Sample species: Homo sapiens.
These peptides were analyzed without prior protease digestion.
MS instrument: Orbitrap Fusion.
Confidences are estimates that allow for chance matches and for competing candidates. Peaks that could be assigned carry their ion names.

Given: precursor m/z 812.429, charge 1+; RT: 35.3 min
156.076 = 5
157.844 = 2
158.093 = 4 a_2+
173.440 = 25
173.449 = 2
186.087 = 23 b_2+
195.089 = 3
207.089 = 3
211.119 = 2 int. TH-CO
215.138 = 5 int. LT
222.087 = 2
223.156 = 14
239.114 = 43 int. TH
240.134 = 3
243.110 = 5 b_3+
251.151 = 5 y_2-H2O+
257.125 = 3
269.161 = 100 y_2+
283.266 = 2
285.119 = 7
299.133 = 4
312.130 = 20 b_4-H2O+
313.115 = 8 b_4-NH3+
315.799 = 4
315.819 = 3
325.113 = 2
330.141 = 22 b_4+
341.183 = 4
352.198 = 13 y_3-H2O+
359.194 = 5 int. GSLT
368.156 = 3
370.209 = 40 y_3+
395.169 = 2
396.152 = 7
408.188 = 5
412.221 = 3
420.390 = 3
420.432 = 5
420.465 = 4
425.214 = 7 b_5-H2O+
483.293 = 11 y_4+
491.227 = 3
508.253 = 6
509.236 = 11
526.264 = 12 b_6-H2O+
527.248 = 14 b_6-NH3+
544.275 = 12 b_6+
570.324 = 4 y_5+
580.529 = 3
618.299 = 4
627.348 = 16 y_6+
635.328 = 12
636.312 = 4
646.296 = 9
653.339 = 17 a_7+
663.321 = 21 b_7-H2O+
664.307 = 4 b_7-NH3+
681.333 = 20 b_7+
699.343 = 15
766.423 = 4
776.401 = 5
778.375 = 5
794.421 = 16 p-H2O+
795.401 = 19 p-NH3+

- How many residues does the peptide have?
  Peptide length = 8 residues.

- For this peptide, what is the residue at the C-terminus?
  L/I, leucine or isoleucine.

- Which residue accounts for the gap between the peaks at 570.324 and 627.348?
  With a residue mass of 57.021, glycine (G) matches the gap of 57.024.

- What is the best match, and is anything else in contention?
  NAGSLTHI, probability 99%